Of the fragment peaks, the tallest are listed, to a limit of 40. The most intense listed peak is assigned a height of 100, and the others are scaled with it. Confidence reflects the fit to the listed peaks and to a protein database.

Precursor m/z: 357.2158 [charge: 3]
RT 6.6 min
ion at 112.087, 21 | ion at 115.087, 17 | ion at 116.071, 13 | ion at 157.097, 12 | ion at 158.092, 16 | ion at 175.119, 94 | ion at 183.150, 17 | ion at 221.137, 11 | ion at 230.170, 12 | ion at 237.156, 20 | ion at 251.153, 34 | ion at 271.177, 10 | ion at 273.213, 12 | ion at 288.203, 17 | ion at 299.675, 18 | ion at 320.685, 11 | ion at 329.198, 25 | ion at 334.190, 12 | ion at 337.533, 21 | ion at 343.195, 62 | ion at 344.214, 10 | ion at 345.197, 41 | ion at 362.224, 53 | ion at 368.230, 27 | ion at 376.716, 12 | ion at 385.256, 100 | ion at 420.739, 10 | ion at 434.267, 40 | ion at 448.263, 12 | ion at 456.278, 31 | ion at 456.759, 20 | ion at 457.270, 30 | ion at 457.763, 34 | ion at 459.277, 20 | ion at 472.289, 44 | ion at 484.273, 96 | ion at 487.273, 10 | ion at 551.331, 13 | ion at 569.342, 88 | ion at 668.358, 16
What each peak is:
* 175.119 = y1 +R
* 288.203 = y2 +L
* 385.256 = y3 +P
* 472.289 = y4 +S
* 569.342 = y5 +P
* 345.197 = b1 +(+229.16)-D
* 251.153 = b2^2 +R
* 343.195 = b4^2 +PS
* 448.263 = b6^2 +PL
* 158.092 = y1-NH3
* 271.177 = y2-NH3
* 368.230 = y3-NH3
* 551.331 = y5-H2O
* 484.273 = b2-NH3
* 668.358 = b4-NH3
* 334.190 = b4-H2O^2
* 112.087 = R-NH3 immonium
* 230.170 = intact tag
Likeliest peptide: (+229.16)-DRPSPLR
Confidence: confident, 99%
Modifications: a TMT 6/10/11-plex tag on the N-terminus
Calculated monoisotopic mass: 1068.6243 Da
Matched intensity: 61%
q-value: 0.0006
Protein: Polycystin cation channel PKD1/PKD2 domain-containing protein (CHLRE_13g569550v5, A0A2K3CZJ6)
Organism: Chlamydomonas reinhardtii

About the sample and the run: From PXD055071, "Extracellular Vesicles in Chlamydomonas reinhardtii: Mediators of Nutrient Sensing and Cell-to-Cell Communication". Sampled organism(s): Chlamydomonas reinhardtii. Conditions of this sample: material: extracellular vesicles from culture medium. Digest: trypsin. Peptides were fragmented with HCD and the spectra were recorded on Orbitrap Fusion.